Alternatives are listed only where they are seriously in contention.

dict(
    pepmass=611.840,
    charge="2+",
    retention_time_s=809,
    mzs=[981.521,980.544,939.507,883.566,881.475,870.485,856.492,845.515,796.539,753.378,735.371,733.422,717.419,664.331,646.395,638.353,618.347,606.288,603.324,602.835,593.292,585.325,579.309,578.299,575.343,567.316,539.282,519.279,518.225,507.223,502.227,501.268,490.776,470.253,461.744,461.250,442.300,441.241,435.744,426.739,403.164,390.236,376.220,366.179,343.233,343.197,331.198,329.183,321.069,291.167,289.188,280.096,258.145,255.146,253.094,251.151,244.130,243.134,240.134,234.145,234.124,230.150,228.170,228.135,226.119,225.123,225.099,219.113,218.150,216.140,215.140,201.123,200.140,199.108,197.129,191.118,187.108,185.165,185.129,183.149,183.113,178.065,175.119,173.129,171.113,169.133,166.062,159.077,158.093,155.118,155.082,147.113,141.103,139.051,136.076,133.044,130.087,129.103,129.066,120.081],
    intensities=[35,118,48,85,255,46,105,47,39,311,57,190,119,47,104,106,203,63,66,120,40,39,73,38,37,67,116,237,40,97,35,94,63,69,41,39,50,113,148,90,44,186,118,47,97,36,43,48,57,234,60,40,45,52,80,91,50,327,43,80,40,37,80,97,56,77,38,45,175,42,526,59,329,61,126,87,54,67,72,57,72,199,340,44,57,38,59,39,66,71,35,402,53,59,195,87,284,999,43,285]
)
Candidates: {"ELVKDVYSAAK": "confident, 99%"}
Molecular formula: C55H91N13O18; Theoretical neutral mass: 1221.6605 Da; Matched intensity: 46%; Bond coverage: 9 of 10; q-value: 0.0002; Source protein: Influenza virus NS1A-binding protein (IVNS1ABP, Q9Y6Y0); Organism: Homo sapiens; Precursor neutral mass: 1221.665 Da; Order not fixed by the main ion series: E1-L2
Peak labels: 147.113 is y1, 218.150 is y2, 289.188 is y3, 376.220 is y4, 539.282 is y5, 638.353 is y6, 753.378 is y7, 881.475 is y8, 441.241 is y8 2+, 980.544 is y9, 490.776 is y9 2+, 243.134 is b2, 585.325 is b5, 129.103 is y1-H2O, 130.087 is y1-NH3, 200.140 is y2-H2O, 201.123 is y2-NH3, 735.371 is y7-H2O, 225.123 is b2-H2O, 567.316 is b5-H2O, 215.140 is a2, 602.835 is parent-H2O 2+, 603.324 is parent-NH3 2+, 343.197 is internal VKD, 136.076 is imm(Y), 216.140 is a2 isotope

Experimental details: The sample is from Homo sapiens. Conditions of this sample: strain: Panc-1; material: pancreatic ductal adenocarcinoma cells; treatment: pull-down with bait Flag-PAI-1; extract: anti-Flag immunoprecipitate. enzyme=trypsin. Fragment spectra were generated by HCD and measured on Q Exactive Plus.